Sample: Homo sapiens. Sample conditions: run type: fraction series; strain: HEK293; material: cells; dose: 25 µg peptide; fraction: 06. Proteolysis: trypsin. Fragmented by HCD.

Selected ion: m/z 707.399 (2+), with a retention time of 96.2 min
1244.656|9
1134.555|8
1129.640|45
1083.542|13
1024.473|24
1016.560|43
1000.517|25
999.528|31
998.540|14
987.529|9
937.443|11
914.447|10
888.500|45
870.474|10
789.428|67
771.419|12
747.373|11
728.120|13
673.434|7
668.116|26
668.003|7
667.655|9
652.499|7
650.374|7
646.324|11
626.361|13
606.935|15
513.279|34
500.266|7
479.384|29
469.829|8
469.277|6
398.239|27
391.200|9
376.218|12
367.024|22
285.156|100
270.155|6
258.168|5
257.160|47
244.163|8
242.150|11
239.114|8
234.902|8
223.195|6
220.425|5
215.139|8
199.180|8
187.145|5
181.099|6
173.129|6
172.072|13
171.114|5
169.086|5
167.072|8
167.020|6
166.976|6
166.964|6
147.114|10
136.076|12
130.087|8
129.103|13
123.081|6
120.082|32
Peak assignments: 129.103: y1-H2O, 130.087: y1-NH3, 136.076: imm. Y, 147.114: y1, 171.114: int GL, 172.072: b2, 239.114: int HT, 242.150: int LQ, 257.160: a3, 285.156: b3, 376.218: y3, 391.200: int QVY, 398.239: b4, 500.266: y8-NH3 2+, 513.279: y4, 626.361: y5, 650.374: y11 2+, 771.419: b7-NH3, 789.428: y6, 870.474: y7-H2O, 888.500: y7, 998.540: y8-H2O, 999.528: y8-NH3, 1016.560: y8, 1129.640: y9
Putative peptide: [Carbamyl]-AGLLQVYIHTQK, firm, 99%
Modified residues: carbamylation on the N-terminus
Chemical formula: C64H104N18O18
Theoretical neutral mass: 1412.7776 Da
Protein: Ribosomal RNA small subunit methyltransferase NEP1 (EMG1, Q92979)
Residues: 103-114
Protein's organism: Homo sapiens